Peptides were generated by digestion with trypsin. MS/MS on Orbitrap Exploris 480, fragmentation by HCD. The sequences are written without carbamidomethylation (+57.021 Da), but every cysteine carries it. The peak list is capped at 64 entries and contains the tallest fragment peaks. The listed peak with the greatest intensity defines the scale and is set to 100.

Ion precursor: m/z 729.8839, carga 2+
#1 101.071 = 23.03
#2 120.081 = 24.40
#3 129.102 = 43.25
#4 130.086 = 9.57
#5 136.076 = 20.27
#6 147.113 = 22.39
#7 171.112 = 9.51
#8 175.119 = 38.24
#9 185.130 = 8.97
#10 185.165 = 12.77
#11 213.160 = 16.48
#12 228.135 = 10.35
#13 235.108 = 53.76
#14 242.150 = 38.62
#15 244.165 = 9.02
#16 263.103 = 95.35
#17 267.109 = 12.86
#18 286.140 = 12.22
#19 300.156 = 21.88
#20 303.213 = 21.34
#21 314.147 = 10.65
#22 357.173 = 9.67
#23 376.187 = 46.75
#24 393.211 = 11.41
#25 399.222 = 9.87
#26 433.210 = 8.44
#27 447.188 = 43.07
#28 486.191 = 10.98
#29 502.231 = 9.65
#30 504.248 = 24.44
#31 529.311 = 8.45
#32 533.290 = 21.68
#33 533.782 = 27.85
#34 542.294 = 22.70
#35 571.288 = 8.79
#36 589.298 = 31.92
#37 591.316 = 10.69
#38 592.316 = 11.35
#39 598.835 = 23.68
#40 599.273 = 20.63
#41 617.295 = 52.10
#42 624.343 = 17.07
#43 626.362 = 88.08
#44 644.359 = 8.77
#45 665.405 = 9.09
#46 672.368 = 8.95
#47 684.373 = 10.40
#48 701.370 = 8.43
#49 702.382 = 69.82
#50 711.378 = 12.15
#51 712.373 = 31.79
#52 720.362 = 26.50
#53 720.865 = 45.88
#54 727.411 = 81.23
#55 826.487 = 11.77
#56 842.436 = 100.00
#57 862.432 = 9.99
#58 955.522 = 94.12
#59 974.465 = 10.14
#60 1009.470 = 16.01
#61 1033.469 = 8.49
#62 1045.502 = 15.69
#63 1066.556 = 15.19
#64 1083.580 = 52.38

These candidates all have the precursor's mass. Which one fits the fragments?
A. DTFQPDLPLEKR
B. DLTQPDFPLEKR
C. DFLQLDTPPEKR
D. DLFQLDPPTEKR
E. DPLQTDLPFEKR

C - DFLQLDTPPEKR. A count of matched b and y ions gives 3 for A, 3 for B, 14 for C, 10 for D and 3 for E.

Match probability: 0.99
Matched peaks: {"imm. Q": 101.071, "imm. F": 120.081, "y1": 175.119, "a2": 235.108, "int. LQ": 242.150, "b2": 263.103, "y2": 303.213, "b3": 376.187, "b4": 504.248, "y4": 529.311, "y9-H2O^2+": 533.290, "y9-NH3^2+": 533.782, "y9^2+": 542.294, "y10^2+": 598.835, "y5": 626.362, "y11^2+": 672.368, "y6": 727.411, "y7": 842.436, "y8": 955.522, "y9-NH3": 1066.556, "y9": 1083.580}